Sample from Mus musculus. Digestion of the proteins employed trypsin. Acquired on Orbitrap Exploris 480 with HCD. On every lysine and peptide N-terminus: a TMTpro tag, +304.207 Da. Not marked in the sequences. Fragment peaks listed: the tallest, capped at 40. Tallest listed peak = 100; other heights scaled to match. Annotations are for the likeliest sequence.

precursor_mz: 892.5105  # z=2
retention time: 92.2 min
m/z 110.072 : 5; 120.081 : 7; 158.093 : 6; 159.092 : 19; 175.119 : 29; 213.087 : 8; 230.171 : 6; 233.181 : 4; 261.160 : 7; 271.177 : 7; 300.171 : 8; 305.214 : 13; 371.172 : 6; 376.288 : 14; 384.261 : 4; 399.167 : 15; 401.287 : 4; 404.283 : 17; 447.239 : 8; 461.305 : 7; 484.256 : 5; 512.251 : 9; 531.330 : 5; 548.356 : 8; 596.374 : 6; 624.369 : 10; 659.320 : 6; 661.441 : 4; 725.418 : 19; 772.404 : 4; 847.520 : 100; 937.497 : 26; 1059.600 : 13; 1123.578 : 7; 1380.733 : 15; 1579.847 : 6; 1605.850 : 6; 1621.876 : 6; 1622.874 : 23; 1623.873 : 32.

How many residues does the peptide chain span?
The peptide has 12 residues.

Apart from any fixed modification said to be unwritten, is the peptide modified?
The answer is no.

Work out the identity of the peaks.
175.119 = y1, 401.287 = y3, 548.356 = y4, 661.441 = y5, 847.520 = y6, 1059.600 = y8, 1380.733 = y11, 404.283 = b1, 461.305 = b2, 624.369 = b3, 725.418 = b4, 937.497 = b6, 1123.578 = b7, 158.093 = y1-NH3, 271.177 = y2-NH3, 384.261 = y3-NH3, 531.330 = y4-NH3, 376.288 = a1, 596.374 = a3, 213.087 = PD internal, 261.160 = IF internal, 300.171 = WI internal, 399.167 = PDW internal, 447.239 = WIF internal, 512.251 = PDWI internal, 659.320 = PDWIF internal, 772.404 = PDWIFL internal, 120.081 = immonium F, 159.092 = immonium W, 305.214 = tag ion

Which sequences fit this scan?
VGYTPDWIFLLR [99%]

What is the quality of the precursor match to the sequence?
+4.0 ppm, based on a calculated m/z of 892.5069.

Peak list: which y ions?
y1, y3, y4, y5, y6, y8 and y11.

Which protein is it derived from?
Clathrin heavy chain 1 (Cltc, Q68FD5), residues 508 to 519 (other genes whose proteins hold it: 1).

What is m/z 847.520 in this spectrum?
At m/z 847.520 the ion is y6, which denotes the last 6 residues (WIFLLR), charge 1+.